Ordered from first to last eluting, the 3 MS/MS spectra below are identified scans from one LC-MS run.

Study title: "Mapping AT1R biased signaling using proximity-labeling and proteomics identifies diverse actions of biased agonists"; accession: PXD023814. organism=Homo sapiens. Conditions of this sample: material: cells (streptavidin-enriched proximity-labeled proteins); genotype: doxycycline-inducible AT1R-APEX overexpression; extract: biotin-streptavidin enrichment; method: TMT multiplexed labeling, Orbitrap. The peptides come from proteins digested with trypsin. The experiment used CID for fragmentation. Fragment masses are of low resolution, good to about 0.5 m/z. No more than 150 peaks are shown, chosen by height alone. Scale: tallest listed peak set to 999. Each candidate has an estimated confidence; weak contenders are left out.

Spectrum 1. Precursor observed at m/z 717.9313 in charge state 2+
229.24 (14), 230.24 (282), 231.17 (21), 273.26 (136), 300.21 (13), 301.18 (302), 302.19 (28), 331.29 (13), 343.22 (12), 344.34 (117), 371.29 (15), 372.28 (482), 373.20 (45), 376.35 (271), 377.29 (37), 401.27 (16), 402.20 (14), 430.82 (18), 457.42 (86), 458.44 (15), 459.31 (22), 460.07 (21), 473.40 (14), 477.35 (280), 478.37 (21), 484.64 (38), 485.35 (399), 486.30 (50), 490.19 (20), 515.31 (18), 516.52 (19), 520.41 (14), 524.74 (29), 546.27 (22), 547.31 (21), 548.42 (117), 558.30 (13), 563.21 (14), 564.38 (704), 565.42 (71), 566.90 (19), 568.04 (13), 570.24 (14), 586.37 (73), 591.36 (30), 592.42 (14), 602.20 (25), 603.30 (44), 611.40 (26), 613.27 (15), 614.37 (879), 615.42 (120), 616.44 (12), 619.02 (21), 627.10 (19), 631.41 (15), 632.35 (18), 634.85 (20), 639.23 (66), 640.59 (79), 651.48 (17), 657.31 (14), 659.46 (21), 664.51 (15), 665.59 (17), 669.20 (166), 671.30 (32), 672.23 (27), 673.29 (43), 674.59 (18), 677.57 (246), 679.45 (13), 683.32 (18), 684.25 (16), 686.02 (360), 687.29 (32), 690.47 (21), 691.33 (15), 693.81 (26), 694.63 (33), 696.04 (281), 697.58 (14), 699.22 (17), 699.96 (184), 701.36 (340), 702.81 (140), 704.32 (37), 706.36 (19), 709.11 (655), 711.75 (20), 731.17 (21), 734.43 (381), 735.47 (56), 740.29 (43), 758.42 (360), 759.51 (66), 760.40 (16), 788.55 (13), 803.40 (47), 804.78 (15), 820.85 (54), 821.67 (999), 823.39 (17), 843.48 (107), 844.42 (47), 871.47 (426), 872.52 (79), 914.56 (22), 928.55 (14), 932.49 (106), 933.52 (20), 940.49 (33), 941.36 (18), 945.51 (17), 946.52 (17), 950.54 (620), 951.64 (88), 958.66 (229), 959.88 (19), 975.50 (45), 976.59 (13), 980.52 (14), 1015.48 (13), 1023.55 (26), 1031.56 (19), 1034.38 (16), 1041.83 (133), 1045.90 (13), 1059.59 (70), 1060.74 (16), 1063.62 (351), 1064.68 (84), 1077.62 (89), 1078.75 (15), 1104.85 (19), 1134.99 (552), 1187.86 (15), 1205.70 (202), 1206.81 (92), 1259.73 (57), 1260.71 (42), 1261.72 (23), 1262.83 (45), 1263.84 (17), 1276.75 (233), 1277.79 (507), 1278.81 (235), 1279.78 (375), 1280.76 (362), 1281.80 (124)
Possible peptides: {"[+229.1629]-AALESGISTK[+229.1629]": 0.99}
Intensity explained: 60%
Cleavages seen: 9 of 9
Peak annotations: 273.26 = a1+, 301.18 = b1+, 344.34 = a2+, 372.28 = b2+, 373.20 = b2+ 13C, 376.35 = y1+, 377.29 = y1+ 13C, 457.42 = a3+, 459.31 = y2-H2O+, 477.35 = y2+, 478.37 = y2+ 13C, 485.35 = b3+, 486.30 = b3+ 13C, 546.27 = y3-H2O+, 564.38 = y3+, 565.42 = y3+ 13C, 586.37 = a4+, 614.37 = b4+, 615.42 = b4+ 13C, 659.46 = y4-H2O+, 677.57 = y4+, 701.36 = b5+, 709.11 = p-H2O++, 734.43 = y5+, 735.47 = y5+ 13C, 758.42 = b6+, 759.51 = b6+ 13C, 803.40 = y6-H2O+, 821.67 = y6+, 843.48 = a7+, 871.47 = b7+, 872.52 = b7+ 13C, 932.49 = y7-H2O+, 940.49 = b8-H2O+, 941.36 = b8-H2O+ 13C, 950.54 = y7+, 951.64 = y7+ 13C, 958.66 = b8+, 1059.59 = b9+, 1060.74 = b9+ 13C, 1063.62 = y8+, 1064.68 = y8+ 13C

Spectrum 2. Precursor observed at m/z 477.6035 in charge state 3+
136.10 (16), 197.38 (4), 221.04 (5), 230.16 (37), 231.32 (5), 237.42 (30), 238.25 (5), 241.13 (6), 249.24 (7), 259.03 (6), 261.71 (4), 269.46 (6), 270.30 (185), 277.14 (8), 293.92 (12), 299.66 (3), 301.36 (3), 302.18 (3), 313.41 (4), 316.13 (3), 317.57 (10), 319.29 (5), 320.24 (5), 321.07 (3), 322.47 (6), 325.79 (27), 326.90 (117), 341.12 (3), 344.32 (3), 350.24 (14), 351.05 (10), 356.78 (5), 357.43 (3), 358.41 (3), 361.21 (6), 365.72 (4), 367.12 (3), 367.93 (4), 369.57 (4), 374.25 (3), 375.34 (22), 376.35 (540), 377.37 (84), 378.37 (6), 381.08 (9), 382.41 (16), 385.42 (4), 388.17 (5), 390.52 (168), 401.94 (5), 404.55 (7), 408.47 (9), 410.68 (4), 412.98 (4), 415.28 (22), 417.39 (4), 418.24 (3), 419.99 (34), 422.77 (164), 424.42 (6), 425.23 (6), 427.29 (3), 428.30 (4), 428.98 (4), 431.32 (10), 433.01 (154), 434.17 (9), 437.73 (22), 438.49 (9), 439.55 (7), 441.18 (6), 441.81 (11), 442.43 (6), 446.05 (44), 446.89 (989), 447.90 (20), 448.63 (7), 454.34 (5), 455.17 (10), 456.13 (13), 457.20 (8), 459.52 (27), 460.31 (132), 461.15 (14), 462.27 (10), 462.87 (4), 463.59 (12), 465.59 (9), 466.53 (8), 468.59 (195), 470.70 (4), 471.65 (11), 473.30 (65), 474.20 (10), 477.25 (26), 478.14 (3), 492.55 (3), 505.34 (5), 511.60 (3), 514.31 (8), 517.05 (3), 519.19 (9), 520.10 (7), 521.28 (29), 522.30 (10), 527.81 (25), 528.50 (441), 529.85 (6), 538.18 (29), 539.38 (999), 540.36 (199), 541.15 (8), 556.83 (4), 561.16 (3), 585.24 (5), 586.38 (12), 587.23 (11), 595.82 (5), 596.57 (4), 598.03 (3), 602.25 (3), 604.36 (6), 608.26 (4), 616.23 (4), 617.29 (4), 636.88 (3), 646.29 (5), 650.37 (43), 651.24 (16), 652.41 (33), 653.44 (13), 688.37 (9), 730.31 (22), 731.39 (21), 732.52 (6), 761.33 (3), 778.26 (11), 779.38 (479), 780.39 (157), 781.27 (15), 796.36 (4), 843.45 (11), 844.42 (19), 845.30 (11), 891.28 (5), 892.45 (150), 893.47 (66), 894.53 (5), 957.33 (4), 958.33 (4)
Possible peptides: {"[+229.1629]-GSFEEIYK[+229.1629]": 0.95}
Intensity explained: 72%
Cleavages seen: 5 of 7
Peak annotations: 270.30 = y2++, 325.79 = b4++, 326.90 = y3++, 376.35 = y1+, 377.37 = y1+ 13C, 390.52 = b5++, 437.73 = b6-H2O++, 446.89 = b6++, 521.28 = b3+, 522.30 = b3+ 13C, 528.50 = b7++, 539.38 = y2+, 540.36 = y2+ 13C, 650.37 = b4+, 651.24 = b4+ 13C, 652.41 = y3+, 653.44 = y3+ 13C, 779.38 = b5+, 780.39 = b5+ 13C, 892.45 = b6+

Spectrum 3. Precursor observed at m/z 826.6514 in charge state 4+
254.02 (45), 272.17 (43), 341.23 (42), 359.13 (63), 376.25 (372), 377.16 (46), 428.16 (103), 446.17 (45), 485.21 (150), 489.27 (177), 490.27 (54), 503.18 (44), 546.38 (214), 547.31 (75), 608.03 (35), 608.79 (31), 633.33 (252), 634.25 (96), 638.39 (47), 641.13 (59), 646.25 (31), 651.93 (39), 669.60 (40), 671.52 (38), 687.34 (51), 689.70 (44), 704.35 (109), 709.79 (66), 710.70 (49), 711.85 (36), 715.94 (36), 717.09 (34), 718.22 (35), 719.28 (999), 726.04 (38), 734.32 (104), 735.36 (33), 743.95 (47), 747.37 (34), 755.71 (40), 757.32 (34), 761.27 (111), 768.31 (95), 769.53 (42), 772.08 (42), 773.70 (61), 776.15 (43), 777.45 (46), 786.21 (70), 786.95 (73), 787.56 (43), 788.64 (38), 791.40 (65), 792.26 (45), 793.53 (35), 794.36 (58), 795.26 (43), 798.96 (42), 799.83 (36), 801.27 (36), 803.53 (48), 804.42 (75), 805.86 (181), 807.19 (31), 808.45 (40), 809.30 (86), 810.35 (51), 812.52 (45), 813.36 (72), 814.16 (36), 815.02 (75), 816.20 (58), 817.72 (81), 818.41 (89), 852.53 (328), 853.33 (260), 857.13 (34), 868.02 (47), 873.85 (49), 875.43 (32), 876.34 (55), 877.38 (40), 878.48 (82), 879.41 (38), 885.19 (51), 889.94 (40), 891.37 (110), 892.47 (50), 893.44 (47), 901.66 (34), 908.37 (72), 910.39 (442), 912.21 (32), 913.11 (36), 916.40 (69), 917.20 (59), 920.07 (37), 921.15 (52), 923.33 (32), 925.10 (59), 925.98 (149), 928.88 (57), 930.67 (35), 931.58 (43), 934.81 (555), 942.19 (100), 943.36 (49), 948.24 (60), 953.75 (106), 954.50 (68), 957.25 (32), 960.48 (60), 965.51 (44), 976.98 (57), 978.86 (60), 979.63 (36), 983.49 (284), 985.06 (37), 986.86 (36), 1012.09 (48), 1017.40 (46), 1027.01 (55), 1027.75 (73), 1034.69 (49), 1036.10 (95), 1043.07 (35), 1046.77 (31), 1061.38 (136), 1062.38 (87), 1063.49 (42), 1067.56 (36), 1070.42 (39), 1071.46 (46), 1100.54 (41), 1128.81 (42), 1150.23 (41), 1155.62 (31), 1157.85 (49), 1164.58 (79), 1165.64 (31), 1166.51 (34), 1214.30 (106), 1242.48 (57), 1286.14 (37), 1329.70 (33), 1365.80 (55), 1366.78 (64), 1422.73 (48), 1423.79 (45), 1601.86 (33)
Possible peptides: {"[+42.0106]-ASASSGPSSSVGFSSFDPAVPSC[+57.0215]TLSSASGIK[+229.1629]": 0.99}
Intensity explained: 43%
Cleavages seen: 16 of 31
Peak annotations: 254.02 = b3-H2O+, 359.13 = b4+, 376.25 = y1+, 377.16 = y1+ 13C, 428.16 = b5-H2O+, 446.17 = b5+, 485.21 = b6-H2O+, 489.27 = y2+, 490.27 = y2+ 13C, 503.18 = b6+, 546.38 = y3+, 547.31 = y3+ 13C, 633.33 = y4+, 634.25 = y4+ 13C, 704.35 = y5+, 719.28 = y12++, 734.32 = b16-H2O++, 768.31 = y13++, 791.40 = y6+, 852.53 = y15++, 878.48 = y7+, 879.41 = y7+ 13C, 910.39 = y16++, 934.81 = b20++, 983.49 = y17++, 1017.40 = b12+, 1061.38 = y19-H2O++